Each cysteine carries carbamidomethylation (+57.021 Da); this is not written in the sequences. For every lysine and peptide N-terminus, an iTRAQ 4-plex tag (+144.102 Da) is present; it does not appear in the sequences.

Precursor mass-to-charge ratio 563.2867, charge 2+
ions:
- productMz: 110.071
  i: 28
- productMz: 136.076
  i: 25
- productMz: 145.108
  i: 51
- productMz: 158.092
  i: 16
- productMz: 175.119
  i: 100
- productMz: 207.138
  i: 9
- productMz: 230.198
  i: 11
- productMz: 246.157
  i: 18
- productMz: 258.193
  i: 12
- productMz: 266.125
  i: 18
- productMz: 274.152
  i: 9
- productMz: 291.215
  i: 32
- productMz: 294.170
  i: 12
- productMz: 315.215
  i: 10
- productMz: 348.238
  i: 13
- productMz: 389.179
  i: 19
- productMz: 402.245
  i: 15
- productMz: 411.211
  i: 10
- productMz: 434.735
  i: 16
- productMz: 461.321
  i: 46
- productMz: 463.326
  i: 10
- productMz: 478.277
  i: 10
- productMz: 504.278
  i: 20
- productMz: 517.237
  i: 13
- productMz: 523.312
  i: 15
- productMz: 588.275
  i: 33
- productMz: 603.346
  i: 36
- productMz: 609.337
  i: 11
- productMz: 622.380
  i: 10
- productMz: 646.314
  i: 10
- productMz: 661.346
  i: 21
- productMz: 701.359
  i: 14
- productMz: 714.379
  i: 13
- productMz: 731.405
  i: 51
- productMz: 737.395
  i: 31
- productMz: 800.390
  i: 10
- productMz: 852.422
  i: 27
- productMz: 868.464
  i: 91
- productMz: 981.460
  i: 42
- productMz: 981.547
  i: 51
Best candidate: EDQALYSR (confidence 0.99)
Modifications: only the fixed ones
Chemical formula: C45[13C]3H76N13[15N]O17
Theoretical neutral mass: 1124.5584 Da
Precursor mass error: +0.4 ppm
Share of listed intensity explained: 37%
Bonds covered: 6 of 7
Protein's organism: Mus musculus
Neutral mass: 1124.559 Da
Stretches of unproven order: Y6-S7
Marked peaks:
* 136.076 = imm(Y)
* 145.108 = cleaved tag
* 158.092 = y(1)-NH3
* 175.119 = y(1)
* 246.157 = a(1)
* 274.152 = b(1)
* 389.179 = b(2)
* 517.237 = b(3)
* 588.275 = b(4)
* 609.337 = y(5)
* 701.359 = b(5)
* 737.395 = y(6)
* 852.422 = y(7)

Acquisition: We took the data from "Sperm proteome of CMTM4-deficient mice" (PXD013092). organism=Mus musculus. Recorded for this sample: material: sperm; itraq mix: Cmtm4 knockout and wild type. enzyme=trypsin. Instrument for these spectra: Q Exactive.